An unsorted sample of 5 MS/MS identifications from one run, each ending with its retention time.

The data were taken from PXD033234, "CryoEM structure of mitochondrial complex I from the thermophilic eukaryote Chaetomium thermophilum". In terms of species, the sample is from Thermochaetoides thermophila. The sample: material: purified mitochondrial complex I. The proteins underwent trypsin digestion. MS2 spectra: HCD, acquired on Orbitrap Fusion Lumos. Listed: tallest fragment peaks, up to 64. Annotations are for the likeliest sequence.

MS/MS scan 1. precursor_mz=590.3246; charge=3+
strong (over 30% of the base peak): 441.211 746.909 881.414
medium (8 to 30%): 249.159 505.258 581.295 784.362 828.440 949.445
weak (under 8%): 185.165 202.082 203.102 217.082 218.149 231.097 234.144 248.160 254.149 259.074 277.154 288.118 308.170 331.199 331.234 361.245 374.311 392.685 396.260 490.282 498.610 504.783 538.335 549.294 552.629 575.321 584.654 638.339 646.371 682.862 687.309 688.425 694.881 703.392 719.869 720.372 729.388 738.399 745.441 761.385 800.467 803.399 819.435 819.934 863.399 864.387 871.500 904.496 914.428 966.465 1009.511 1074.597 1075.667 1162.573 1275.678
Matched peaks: 218.15 y2, 331.23 y3, 1075.67 y9, 538.34 y9²⁺, 646.37 y11²⁺, 703.39 y12²⁺, 746.91 y13²⁺, 828.44 y14²⁺, 552.63 y14³⁺, 277.15 b2, 719.87 b12²⁺, 694.88 y12-NH3²⁺, 738.40 y13-NH3²⁺, 819.44 y14-H2O²⁺, 819.93 y14-NH3²⁺, 249.16 a2, 584.65 p-NH3³⁺
Putative IDs:
- LYSNSEFKDRVVIAK	high, 99%
Eluted at 29.9 min

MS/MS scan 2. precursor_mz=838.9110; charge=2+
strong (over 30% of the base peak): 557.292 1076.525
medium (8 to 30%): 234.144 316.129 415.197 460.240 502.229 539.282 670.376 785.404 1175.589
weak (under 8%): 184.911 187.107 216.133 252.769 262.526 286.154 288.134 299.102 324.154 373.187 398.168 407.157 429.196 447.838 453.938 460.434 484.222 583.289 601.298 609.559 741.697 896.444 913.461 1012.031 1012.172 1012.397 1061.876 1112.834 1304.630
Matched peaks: 234.14 y2, 460.24 y4, 557.29 y5, 670.38 y6, 785.40 y7, 913.46 y8, 1076.53 y9, 1175.59 y10, 1304.63 y11, 187.11 b2, 373.19 b3, 502.23 b4, 601.30 b5, 216.13 y2-H2O, 539.28 y5-H2O, 484.22 b4-H2O, 583.29 b5-H2O, 286.15 int VW, 288.13 int WE-CO, 316.13 int WE, 324.15 int PPE, 407.16 int YQD, 415.20 int VWE
Putative IDs:
- SVWEVYQDLPPESK	high, 99%
Eluted at 41.7 min

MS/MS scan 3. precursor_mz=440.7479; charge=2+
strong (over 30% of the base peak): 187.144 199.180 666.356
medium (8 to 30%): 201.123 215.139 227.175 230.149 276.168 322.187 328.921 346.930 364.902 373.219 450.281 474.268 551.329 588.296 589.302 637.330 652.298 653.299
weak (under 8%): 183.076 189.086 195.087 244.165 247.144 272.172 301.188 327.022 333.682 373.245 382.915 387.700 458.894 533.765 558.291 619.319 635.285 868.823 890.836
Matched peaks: 322.19 y2, 450.28 y3, 551.33 y4, 276.17 y4²⁺, 666.36 y5, 333.68 y5²⁺, 215.14 b2, 187.14 a2, 230.15 int TK
Putative IDs:
- TIDTKFR	fairly high, 90%
Eluted at 24.4 min

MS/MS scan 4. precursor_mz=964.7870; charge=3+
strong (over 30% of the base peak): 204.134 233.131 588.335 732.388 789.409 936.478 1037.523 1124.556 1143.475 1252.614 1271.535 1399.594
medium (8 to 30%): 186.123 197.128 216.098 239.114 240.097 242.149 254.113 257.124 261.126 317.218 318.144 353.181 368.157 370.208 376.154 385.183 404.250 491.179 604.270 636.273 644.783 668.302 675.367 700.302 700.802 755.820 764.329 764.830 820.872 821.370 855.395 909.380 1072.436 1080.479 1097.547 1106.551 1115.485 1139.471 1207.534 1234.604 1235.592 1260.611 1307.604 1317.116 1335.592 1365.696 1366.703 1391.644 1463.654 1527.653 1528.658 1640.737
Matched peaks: 204.13 y2, 317.22 y3, 404.25 y4, 588.34 y6, 675.37 y7, 732.39 y8, 789.41 y9, 936.48 y10, 1037.52 y11, 1124.56 y12, 1252.61 y13, 1365.70 y14, 261.13 b2, 376.15 b3, 491.18 b4, 909.38 b7, 1072.44 b8, 1143.48 b9, 1271.54 b10, 636.27 b10²⁺, 1399.59 b11, 700.30 b11²⁺, 1527.65 b12, 764.33 b12²⁺, 1640.74 b13, 820.87 b13²⁺, 186.12 y2-H2O, 1106.55 y12-H2O, 1234.60 y13-H2O, 1235.59 y13-NH3, 1307.60 y24-H2O²⁺, 197.13 b2-CH4SO, 1207.53 b10-CH4SO, 1335.59 b11-CH4SO, 1463.65 b12-CH4SO, 755.82 b12-NH3²⁺, 233.13 a2, 1115.49 a9, 216.10 int QS, 242.15 int QL, 257.12 int QQ, 370.21 int QQL, 385.18 int QQQ, 700.80 b11²⁺ 13C, 764.83 b12²⁺ 13C, 821.37 b13²⁺ 13C, 1366.70 y14 13C, 1528.66 b12 13C
Putative IDs:
- M[Oxidation]LDDFDRYAQQQLQSTFGGSPSSLGK	high, 99%
Eluted at 44.2 min

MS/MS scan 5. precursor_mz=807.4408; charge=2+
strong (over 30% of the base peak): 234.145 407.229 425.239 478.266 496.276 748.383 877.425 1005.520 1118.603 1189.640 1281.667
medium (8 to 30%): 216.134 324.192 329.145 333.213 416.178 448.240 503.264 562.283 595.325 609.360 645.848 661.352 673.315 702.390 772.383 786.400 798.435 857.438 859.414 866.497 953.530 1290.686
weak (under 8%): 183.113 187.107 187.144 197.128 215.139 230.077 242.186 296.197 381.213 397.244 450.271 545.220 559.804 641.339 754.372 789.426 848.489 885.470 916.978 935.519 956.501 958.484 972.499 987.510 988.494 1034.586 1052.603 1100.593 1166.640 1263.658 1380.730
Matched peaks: 234.15 y2, 333.21 y3, 448.24 y4, 562.28 y5, 661.35 y6, 748.38 y7, 877.43 y8, 1005.52 y9, 503.26 y9²⁺, 1118.60 y10, 559.80 y10²⁺, 1189.64 y11, 595.33 y11²⁺, 1290.69 y12, 645.85 y12²⁺, 702.39 y13²⁺, 324.19 b3, 425.24 b4, 496.28 b5, 609.36 b6, 866.50 b8, 953.53 b9, 1052.60 b10, 1166.64 b11, 1281.67 b12, 641.34 b12²⁺, 1380.73 b13, 216.13 y2-H2O, 859.41 y8-H2O, 987.51 y9-H2O, 988.49 y9-NH3, 1100.59 y10-H2O, 407.23 b4-H2O, 478.27 b5-H2O, 848.49 b8-H2O, 935.52 b9-H2O, 1034.59 b10-H2O, 1263.66 b12-H2O, 183.11 a2, 296.20 a3, 397.24 a4, 798.44 p-H2O²⁺, 187.11 int SV, 187.14 int LT-CO, 197.13 int LT-H2O, 215.14 int LT, 230.08 int ND, 242.19 int LK, 329.15 int VND, 416.18 int SVND
Putative IDs:
- [Gln->pyro-Glu]-QVLTALKESVNDVSK	high, 99%
Eluted at 43.4 min